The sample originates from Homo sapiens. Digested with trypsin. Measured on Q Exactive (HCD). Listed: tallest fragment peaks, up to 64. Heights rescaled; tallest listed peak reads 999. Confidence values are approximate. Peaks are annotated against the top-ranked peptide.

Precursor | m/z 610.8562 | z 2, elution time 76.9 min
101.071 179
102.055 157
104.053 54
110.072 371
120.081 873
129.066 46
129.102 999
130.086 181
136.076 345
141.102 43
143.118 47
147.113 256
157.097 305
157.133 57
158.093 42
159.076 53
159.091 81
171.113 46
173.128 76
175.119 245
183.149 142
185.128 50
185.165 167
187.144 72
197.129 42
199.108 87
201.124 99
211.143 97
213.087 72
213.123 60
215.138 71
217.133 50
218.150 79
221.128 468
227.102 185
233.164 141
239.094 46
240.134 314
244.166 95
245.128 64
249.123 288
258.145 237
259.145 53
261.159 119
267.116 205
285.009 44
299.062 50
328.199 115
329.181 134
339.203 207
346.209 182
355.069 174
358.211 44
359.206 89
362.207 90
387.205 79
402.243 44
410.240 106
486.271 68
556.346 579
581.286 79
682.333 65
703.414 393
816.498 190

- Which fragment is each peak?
  147.113 y1; 218.150 y2; 346.209 y3; 556.346 y5; 703.414 y6; 816.498 y7; 157.097 b2; 258.145 b3; 130.086 y1-NH3; 201.124 y2-NH3; 328.199 y3-H2O; 329.181 y3-NH3; 240.134 b3-H2O; 387.205 b4-H2O; 129.102 a2; 183.149 internal PI-CO; 211.143 internal PI; 217.133 internal FP-CO; 221.128 internal TF-CO; 233.164 internal FL-CO; 245.128 internal FP; 249.123 internal TF; 261.159 internal FL; 339.203 internal PIQ; 358.211 internal LFP; 362.207 internal TFL; 410.240 internal PIQA; 486.271 internal FPIQ; 101.071 immonium Q; 120.081 immonium F

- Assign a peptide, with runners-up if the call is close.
  GVTFLFPIQAK - confident

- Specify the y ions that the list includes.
  y1, y2, y3, y5, y6 and y7.

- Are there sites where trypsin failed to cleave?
  Missed cleavages: none.